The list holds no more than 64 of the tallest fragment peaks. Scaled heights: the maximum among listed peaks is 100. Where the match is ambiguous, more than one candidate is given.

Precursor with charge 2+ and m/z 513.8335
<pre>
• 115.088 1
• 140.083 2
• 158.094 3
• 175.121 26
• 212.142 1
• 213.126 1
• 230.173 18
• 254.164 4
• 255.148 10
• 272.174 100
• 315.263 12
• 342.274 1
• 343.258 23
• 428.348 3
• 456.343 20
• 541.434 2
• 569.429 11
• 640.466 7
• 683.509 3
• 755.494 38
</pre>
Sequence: [TMT6plex]-IIIADPR (0.99)
Modifications: a TMT 6/10/11-plex tag on the N-terminus
Molecular formula: C44[13C]4H84N11[15N]O12
Backbone bonds with an ion: 6 of 6
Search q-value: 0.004
Taxon: Desulfitobacterium hafniense
Observed mass: 1025.652 Da
Stretches of unproven order: none
Ions assigned:
<pre>
• 115.088 1 n/a
• 140.083 2 n/a
• 158.094 3 y1-NH3
• 175.121 26 y1
• 212.142 1 n/a
• 213.126 1 n/a
• 230.173 18 intact tag
• 254.164 4 y2-H2O
• 255.148 10 y2-NH3
• 272.174 100 y2
• 315.263 12 a1
• 342.274 1 n/a
• 343.258 23 b1
• 428.348 3 a2
• 456.343 20 b2
• 541.434 2 a3
• 569.429 11 b3
• 640.466 7 b4
• 683.509 3 n/a
• 755.494 38 b5
</pre>

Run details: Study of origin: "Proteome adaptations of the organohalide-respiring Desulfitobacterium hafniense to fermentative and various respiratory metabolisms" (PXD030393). Species: Desulfitobacterium hafniense DCB-2. Protease for the digest: trypsin. Spectra were recorded on Orbitrap Fusion Lumos using HCD fragmentation.